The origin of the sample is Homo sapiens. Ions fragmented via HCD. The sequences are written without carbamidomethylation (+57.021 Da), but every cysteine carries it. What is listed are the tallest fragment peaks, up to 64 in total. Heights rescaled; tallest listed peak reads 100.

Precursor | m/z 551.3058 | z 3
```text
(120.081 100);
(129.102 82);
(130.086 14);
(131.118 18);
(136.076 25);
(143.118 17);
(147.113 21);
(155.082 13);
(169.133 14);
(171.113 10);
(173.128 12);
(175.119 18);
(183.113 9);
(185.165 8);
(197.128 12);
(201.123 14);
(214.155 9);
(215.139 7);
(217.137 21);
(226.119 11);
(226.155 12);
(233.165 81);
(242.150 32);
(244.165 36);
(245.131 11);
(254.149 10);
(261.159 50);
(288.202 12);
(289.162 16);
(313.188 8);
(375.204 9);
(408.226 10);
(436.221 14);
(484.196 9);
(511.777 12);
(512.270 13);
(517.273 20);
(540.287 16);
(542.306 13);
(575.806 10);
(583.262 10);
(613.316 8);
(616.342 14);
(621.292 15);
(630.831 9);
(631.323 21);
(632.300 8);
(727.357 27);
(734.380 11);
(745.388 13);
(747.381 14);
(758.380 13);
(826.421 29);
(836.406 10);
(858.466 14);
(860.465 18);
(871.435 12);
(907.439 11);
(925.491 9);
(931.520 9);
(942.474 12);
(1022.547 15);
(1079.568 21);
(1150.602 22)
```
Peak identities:
m/z 120.081: Imm-F
m/z 129.102: y1-H2O
m/z 130.086: y1-NH3
m/z 147.113: y1
m/z 155.082: internal-GP
m/z 169.133: internal-PV-CO
m/z 197.128: internal-PV
m/z 214.155: internal-LQ-CO
m/z 226.119: internal-AGP
m/z 226.155: y2-H2O
m/z 233.165: a2
m/z 242.150: internal-LQ
m/z 244.165: y2
m/z 254.149: internal-GPV
m/z 261.159: b2
m/z 313.188: internal-LQA
m/z 375.204: y3
m/z 484.196: internal-NTHM
m/z 511.777: y9++
m/z 512.270: y4
m/z 540.287: y10++
m/z 575.806: y11++
m/z 613.316: y5
m/z 631.323: y12-NH3++
m/z 727.357: y6
m/z 826.421: y7
m/z 925.491: y8
m/z 1022.547: y9
m/z 1079.568: y10
m/z 1150.602: y11
Leading candidate: LFLQAGPVVNTHMPK
Confidence: confident
PTMs: none | Share of listed intensity explained: 62% | Species: Homo sapiens | Neutral mass: 1650.896 Da | Residues whose order the peaks leave open: L1-F2, L3-Q4